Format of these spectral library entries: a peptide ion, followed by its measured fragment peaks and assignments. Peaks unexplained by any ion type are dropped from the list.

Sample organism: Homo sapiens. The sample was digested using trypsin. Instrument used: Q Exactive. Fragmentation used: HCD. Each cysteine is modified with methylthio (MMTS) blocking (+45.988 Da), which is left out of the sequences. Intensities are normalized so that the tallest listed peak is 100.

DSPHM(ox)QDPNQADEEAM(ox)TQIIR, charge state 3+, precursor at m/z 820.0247
	175.119 : 53 (y1)
	212.102 : 36 (internal PN)
	213.086 : 11 (internal DP)
	235.119 : 12 (internal PH)
	245.076 : 10 (internal DE)
	271.176 : 9 (y2-NH3)
	272.124 : 24 (a3)
	288.201 : 51 (y2)
	340.161 : 31 (internal PNQ)
	391.126 : 10 (internal M(ox)QD)
	401.285 : 32 (y3)
	437.177 : 13 (b4)
	519.701 : 12 (b9 2+)
	520.212 : 12 (b5-CH4SO)
	528.185 : 9 (internal HM(ox)QD)
	529.345 : 32 (y4)
	575.221 : 29 (b10-NH3 2+)
	583.727 : 26 (b10 2+)
	625.243 : 51 (internal PHM(ox)QD)
	630.391 : 61 (y5)
	712.269 : 37 (b6)
	713.432 : 36 (y6-CH4SO)
	763.298 : 35 (b7-CH4SO)
	777.428 : 44 (y6)
	784.469 : 92 (y7-CH4SO)
	809.287 : 35 (b7-H2O)
	827.296 : 100 (b7)
	848.463 : 72 (y7)
	913.509 : 49 (y8-CH4SO)
	959.487 : 9 (y8-H2O)
	977.507 : 35 (y8)
	1038.387 : 31 (b9)
	1042.548 : 47 (y9-CH4SO)
	1106.546 : 23 (y9)
	1157.578 : 89 (y10-CH4SO)
	1221.574 : 78 (y10)
	1228.612 : 45 (y11-CH4SO)
	1292.602 : 26 (y11)
ID confidence: 99%

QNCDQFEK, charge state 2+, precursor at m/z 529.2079
	84.045 : 69 (immonium E-H2O)
	84.081 : 42 (immonium K-NH3)
	87.056 : 9 (immonium N)
	88.040 : 5 (immonium D)
	101.071 : 16 (a1)
	102.056 : 12 (immonium E)
	120.081 : 23 (immonium F)
	129.102 : 49 (y1-H2O)
	130.086 : 63 (y1-NH3)
	147.113 : 100 (y1)
	226.082 : 58 (b2-NH3)
	244.093 : 15 (internal DQ)
	249.123 : 8 (internal FE-CO)
	258.145 : 47 (y2-H2O)
	265.031 : 9 (internal CD)
	276.156 : 32 (y2)
	277.119 : 8 (internal FE)
	375.079 : 13 (b3-NH3)
	393.093 : 11 (internal CDQ)
	423.224 : 40 (y3)
	490.107 : 15 (b4-NH3)
	507.131 : 4 (b4)
	533.271 : 10 (y4-H2O)
	534.257 : 33 (y4-NH3)
	551.283 : 16 (y4)
	666.311 : 21 (y5)
	765.237 : 5 (b6-NH3)
	815.308 : 15 (y6)
ID confidence: 99%

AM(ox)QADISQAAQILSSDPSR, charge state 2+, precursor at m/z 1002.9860
	175.119 : 6 (y1)
	219.079 : 18 (b2)
	283.139 : 7 (b3-CH4SO)
	315.130 : 15 (internal QAD)
	342.177 : 5 (y3-NH3)
	347.137 : 13 (b3)
	359.203 : 100 (y3)
	418.173 : 14 (b4)
	474.229 : 4 (y4)
	533.202 : 15 (b5)
	561.257 : 5 (y5)
	648.291 : 34 (y6)
	761.377 : 16 (y7)
	874.461 : 13 (y8)
	1073.565 : 25 (y10)
	1144.591 : 23 (y11)
	1272.642 : 8 (y12)
	1342.646 : 6 (y13-NH3)
	1359.688 : 56 (y13)
	1472.753 : 15 (y14)
	1587.788 : 14 (y15)
ID confidence: 99%

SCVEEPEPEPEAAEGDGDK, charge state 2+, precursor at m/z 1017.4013
	199.108 : 18 (internal EP-CO)
	201.124 : 4 (internal VE-CO)
	209.041 : 17 (a2)
	227.102 : 62 (internal EP)
	229.118 : 23 (internal VE)
	237.036 : 46 (b2)
	259.093 : 9 (internal EE)
	298.138 : 8 (internal PEA)
	319.161 : 10 (y3)
	336.104 : 24 (b3)
	358.162 : 9 (internal VEE)
	369.176 : 6 (internal PEAA)
	465.146 : 23 (b4)
	491.211 : 25 (y5)
	494.716 : 7 (y10 2+)
	498.219 : 16 (internal PEAAE)
	607.762 : 10 (y12 2+)
	620.251 : 9 (y6)
	691.287 : 22 (y7)
	762.327 : 28 (y8)
	988.420 : 100 (y10)
	1196.506 : 7 (y12-H2O)
	1214.522 : 60 (y12)
	1440.613 : 60 (y14)
ID confidence: 99%